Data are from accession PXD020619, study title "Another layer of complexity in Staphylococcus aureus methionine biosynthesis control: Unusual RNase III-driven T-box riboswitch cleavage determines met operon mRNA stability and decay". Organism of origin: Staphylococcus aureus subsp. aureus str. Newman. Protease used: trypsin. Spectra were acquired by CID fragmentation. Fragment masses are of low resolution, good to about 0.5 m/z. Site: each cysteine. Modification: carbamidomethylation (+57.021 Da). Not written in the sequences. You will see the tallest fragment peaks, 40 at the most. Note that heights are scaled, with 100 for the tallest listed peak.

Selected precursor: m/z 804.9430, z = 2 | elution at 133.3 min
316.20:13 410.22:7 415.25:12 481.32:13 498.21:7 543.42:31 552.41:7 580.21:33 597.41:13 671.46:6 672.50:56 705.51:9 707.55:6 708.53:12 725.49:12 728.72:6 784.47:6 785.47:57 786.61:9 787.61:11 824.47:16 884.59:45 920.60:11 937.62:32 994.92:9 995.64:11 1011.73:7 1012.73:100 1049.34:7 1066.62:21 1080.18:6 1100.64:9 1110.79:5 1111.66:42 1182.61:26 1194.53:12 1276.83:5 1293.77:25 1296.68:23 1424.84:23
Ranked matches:
1. GAALNAVQVLEQVMR[Label:13C(6)15N(4)] - 99%
Modifications: a heavy SILAC label on R15 | Chemical formula: C62[13C]6H119N17[15N]4O21S | Calculated mass: 1607.8693 Da | Precursor mass error: +1.3 ppm | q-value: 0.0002 | Neutral mass: 1607.871 Da | Order taken from the database: G1-A3
Matched peaks:
316.20 → y_2 +MR[Label:13C(6)15N(4)]
415.25 → y_3 +V
543.42 → y_4 +Q
672.50 → y_5 +E
785.47 → y_6 +L
884.59 → y_7 +V
1012.73 → y_8 +Q
1111.66 → y_9 +V
1182.61 → y_10 +A
1296.68 → y_11 +N
705.51 → y_12++ +L
597.41 → b_7
725.49 → b_8 +Q
824.47 → b_9 +V
937.62 → b_10 +L
1066.62 → b_11 +E
1293.77 → b_13 +QV
1424.84 → b_14 +M
995.64 → y_8-NH3
410.22 → b_5-NH3
481.32 → b_6-NH3
707.55 → b_8-H2O
708.53 → b_8-NH3
920.60 → b_10-NH3
1276.83 → b_13-NH3
786.61 → y_6 isotope